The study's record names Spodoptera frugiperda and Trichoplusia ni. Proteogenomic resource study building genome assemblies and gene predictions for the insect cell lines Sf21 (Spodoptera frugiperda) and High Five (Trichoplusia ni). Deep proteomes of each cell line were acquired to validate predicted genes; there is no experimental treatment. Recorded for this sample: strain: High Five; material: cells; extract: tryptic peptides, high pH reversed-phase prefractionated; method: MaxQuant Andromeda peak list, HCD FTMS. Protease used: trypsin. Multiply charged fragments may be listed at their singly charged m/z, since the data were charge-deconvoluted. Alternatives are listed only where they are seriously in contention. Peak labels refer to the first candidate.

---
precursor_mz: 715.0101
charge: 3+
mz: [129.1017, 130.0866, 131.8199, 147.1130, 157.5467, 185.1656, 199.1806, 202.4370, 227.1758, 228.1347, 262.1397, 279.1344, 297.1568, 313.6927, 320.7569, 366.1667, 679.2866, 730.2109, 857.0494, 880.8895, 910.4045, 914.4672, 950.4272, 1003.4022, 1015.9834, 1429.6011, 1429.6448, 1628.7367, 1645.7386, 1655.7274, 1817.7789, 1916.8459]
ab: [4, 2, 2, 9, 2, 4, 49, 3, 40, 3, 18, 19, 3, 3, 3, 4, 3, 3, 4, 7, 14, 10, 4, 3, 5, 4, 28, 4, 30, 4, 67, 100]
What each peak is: 147.1130 y1; 262.1397 y2; 914.4672 y8; 1429.6448 y12; 1645.7386 y14; 880.8895 y15(2+); 1817.7789 y16; 1916.8459 y17; 227.1758 b2; 129.1017 y1-H2O; 130.0866 y1-NH3; 199.1806 a2; 228.1347 NI internal; 297.1568 PAQ internal
Best hit: ILVGN[+0.9840]TDDRDEPAQENIDK (prob. 0.85); another sequence or form (prob. 0.15)
Modified residues: deamidation on N5
Elemental formula: C88H143N25O37
Calculated mass: 2142.0077 Da
Cleavages seen: 8 of 18
Neutral mass: 2142.008 Da